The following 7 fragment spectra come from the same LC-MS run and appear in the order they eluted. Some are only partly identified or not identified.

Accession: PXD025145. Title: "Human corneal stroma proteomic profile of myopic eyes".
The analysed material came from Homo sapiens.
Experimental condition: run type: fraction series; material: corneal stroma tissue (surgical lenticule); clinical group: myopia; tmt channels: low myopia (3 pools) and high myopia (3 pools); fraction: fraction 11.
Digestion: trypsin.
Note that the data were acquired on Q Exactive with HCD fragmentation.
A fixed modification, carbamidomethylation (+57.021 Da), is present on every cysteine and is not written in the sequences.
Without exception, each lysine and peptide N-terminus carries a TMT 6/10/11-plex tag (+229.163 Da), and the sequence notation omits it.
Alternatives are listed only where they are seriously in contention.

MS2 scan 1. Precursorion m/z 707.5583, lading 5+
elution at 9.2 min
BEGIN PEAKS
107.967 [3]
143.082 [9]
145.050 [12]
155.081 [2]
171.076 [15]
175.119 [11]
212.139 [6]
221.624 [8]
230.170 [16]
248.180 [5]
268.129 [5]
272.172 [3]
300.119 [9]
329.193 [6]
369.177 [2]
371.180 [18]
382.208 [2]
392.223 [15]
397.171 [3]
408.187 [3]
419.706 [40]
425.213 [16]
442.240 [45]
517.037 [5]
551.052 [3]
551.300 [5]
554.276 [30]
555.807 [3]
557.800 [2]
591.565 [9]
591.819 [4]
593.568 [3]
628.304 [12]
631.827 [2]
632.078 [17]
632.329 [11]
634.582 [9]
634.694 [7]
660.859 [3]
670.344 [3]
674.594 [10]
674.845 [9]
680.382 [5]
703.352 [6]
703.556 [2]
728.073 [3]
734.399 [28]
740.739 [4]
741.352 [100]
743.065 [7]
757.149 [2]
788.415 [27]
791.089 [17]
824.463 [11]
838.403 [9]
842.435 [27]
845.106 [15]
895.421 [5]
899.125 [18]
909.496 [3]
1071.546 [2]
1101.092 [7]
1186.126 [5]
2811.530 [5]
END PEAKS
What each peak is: y1 +R 175.12, y2 +P 272.17, y3 +G 329.19, y4 +P(ox) 442.24, y4++ 221.62, y7 +EGP(ox) 741.35, y7++ 371.18, y8 +P 838.40, y8++ 419.71, y9 +G 895.42, y4-NH3 425.21, internal P(ox)GP 268.13, internal EGP(ox) 300.12, internal P(ox)GPE 397.17, cleaved tag 230.17
Ranked matches:
* GEKGERGFP(ox)GLEGHP(ox)GLP(ox)GFP(ox)GPEGP(ox)P(ox)GPR 20%
* GEKGERGFP(ox)GLEGHP(ox)GLP(ox)GFP(ox)GP(ox)EGPP(ox)GPR 10%
* another sequence or form 70%

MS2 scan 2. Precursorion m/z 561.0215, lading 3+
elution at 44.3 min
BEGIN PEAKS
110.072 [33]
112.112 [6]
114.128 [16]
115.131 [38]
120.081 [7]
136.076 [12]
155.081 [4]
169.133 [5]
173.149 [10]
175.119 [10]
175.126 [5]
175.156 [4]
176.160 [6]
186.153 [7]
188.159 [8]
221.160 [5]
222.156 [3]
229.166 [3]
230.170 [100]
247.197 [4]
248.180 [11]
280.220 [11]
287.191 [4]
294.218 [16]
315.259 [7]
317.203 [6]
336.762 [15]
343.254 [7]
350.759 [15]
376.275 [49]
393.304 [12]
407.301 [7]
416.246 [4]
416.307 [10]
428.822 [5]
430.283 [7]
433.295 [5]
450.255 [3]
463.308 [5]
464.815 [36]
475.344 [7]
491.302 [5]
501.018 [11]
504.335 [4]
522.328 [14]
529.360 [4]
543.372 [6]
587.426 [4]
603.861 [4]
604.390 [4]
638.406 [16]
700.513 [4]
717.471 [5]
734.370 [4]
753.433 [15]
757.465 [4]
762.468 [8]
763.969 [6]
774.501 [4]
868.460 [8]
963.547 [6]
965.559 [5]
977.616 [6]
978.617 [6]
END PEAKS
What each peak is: y1 +K 376.28, y2 +V 475.34, y3 +Y 638.41, y4 +D 753.43, y5 +N(deam) 868.46, b1 +K 587.43, b1++ 294.22, b2 +L 700.51, b2++ 350.76, b3++ +I 407.30, b4++ +N(deam) 464.82, b5++ +D 522.33, b6++ +Y 603.86, imm. Y 136.08, cleaved tag 230.17
Ranked matches:
* KLIN(deam)DYVK 99%
Intensity explained: 45% | Order not shown by the fragments: none

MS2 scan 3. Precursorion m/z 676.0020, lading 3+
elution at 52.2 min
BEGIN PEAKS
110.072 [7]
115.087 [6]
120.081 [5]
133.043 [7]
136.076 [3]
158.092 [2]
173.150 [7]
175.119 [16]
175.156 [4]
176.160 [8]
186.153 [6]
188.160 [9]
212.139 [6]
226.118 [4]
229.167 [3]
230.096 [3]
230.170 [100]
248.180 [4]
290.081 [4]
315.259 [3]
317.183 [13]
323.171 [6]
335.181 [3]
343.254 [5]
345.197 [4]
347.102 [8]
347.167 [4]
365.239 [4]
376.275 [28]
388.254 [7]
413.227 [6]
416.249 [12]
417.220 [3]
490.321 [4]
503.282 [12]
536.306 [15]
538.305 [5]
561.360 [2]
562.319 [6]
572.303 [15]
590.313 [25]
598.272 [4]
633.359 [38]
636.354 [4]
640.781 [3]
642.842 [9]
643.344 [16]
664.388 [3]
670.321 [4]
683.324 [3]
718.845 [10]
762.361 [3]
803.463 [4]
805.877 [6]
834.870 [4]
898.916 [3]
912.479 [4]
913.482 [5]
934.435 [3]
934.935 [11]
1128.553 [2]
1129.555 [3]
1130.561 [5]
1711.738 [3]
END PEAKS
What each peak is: y1 +K 376.28, y2 +C 536.31, y3 +P 633.36, y3++ 317.18, y5 +GL 803.46, y9++ 670.32, y10++ +P 718.85, y11++ +S 762.36, y12++ +S 805.88, b1 +W 416.25, b2 +S 503.28, b3 +S 590.31, b6 +PPQ 912.48, b3-H2O 572.30, a1 388.25, a3 562.32, internal PPQ 323.17, imm. C(cam) 133.04, cleaved tag 230.17, b6 isotope 913.48
Ranked matches:
* WSSPPQCEGLPCK and a sodium ion in place of a proton (+21.982 Da), position not fixed by the fragments 90%

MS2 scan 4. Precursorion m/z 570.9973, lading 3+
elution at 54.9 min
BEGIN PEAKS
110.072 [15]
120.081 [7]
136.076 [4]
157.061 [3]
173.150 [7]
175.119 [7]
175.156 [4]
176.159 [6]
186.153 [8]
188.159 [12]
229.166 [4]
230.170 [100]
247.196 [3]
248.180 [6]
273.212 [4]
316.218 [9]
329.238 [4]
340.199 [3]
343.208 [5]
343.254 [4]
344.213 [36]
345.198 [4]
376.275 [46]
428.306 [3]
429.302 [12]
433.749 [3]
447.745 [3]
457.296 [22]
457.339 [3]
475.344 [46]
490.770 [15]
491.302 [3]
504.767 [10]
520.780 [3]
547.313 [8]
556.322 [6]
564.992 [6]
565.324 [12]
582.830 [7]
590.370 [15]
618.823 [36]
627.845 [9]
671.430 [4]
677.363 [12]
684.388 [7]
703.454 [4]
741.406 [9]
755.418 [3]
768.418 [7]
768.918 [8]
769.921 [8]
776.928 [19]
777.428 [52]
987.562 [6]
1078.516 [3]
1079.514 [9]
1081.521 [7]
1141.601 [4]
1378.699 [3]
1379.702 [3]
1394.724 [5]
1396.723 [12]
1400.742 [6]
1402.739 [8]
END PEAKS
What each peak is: no assignments
Ranked matches: no confident match

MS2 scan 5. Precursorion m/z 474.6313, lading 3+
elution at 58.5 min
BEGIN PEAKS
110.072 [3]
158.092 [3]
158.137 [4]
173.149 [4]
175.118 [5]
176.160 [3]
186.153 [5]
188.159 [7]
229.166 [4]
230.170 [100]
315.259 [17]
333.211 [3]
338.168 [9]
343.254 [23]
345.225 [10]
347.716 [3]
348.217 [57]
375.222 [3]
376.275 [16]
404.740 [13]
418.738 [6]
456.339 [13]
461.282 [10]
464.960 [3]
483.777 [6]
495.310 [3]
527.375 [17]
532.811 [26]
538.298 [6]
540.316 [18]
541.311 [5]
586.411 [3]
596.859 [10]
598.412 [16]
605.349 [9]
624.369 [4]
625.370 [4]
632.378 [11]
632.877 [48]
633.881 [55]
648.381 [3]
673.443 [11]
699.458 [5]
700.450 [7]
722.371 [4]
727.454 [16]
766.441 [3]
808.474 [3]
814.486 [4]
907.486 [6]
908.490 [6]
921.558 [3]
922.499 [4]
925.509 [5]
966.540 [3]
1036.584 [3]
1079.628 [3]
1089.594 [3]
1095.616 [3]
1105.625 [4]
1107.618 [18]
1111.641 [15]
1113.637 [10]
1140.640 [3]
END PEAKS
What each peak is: y1 +K 376.28, y4 +PLS 673.44, y7 +AAE(na) 966.54, y7++ 483.78, y8 +L 1079.63, y8++ 540.32, b1 +L 343.25, b2 +L 456.34, b3 +A 527.38, b4 +A 598.41, a1 315.26, cleaved tag 230.17
Ranked matches:
* LLAAEPLSK with a sodium ion in place of a proton (+21.982 Da); the site is not settled 90%

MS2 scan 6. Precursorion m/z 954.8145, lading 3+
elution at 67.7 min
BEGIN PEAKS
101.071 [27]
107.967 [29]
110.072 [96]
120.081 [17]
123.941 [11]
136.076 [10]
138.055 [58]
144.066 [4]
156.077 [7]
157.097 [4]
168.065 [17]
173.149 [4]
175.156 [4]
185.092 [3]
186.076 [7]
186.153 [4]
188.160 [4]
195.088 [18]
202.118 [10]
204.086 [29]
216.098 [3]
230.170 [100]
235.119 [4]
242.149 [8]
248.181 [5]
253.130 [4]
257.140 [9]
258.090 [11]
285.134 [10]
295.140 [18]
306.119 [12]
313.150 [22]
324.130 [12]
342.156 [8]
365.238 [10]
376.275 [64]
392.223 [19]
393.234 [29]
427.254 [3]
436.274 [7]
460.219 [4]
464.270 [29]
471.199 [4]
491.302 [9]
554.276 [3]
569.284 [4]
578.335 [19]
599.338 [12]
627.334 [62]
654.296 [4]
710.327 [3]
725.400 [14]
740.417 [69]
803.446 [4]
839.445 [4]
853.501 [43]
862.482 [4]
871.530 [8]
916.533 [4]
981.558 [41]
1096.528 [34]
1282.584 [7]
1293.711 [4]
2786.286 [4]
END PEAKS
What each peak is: y1 +K 376.28, y2 +D 491.30, y3 +S 578.34, y4 +F 725.40, y5 +N 839.45, y7 +PC 1096.53, y9 +GE 1282.58, y10++ +H 710.33, b1 +Y 393.23, b2 +A 464.27, b3 +Y 627.33, b4 +L 740.42, b5 +L 853.50, b6 +Q 981.56, b9 +PSQ 1293.71, a1 365.24, a2 436.27, a3 599.34, internal PS-CO 157.10, internal PS 185.09, internal HG 195.09, internal SQ 216.10, internal LQ 242.15, internal FH-CO 257.14, internal PC 258.09, internal FH 285.13, internal QPS-H2O 295.14, internal HGE-H2O 306.12, internal QPS 313.15, internal HGE 324.13, internal FHG 342.16, internal PSQF 460.22, internal FHGE 471.20, internal PSQFHG 654.30, imm. Q 101.07, imm. H 110.07, imm. F 120.08, imm. Y 136.08, cleaved tag 230.17
Ranked matches:
* YAYLLQPSQFHGEPCNFSDK isolated at M+3 99%
Intensity explained: 77% | Order not shown by the fragments: P7-Q9, G12-E13, P14-C15

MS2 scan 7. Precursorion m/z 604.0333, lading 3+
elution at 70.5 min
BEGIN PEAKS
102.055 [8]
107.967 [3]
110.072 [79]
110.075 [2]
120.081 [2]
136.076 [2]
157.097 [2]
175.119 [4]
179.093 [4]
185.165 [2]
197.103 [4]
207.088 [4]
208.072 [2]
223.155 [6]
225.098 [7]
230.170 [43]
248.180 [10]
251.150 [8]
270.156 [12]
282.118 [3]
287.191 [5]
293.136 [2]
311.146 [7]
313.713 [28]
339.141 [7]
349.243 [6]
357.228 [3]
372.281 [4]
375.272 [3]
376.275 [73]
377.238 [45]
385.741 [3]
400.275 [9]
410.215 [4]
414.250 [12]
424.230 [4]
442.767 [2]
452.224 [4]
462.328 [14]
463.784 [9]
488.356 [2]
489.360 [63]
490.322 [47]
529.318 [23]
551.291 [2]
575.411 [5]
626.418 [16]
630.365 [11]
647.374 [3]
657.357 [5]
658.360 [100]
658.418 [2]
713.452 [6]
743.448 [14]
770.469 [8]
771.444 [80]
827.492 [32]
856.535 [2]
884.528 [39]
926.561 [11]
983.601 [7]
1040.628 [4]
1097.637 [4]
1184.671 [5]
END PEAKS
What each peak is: y1 +K 376.28, y2 +L 489.36, y3 +H 626.42, y3++ 313.71, y4 +S 713.45, y4++ 357.23, y5 +G 770.47, y5++ 385.74, y6 +G 827.49, y6++ 414.25, y7 +V 926.56, y7++ 463.78, b1 +G 287.19, b2 +L 400.28, b3 +E 529.32, b4 +Q(deam) 658.36, b5 +L 771.44, b6 +L 884.53, b7 +V 983.60, b8 +G 1040.63, b9 +G 1097.64, b10 +S 1184.67, a2 372.28, a4 630.37, a5 743.45, a6 856.54, internal VG 157.10, internal SH-CO 197.10, internal SH-H2O 207.09, internal HL-CO 223.16, internal SH 225.10, internal HL 251.15, internal GSH 282.12, internal GGSH 339.14, imm. E 102.06, imm. H 110.07, cleaved tag 230.17
Ranked matches:
* GLEQ(deam)LLVGGSHLK 99%
Intensity explained: 79% | Order not shown by the fragments: none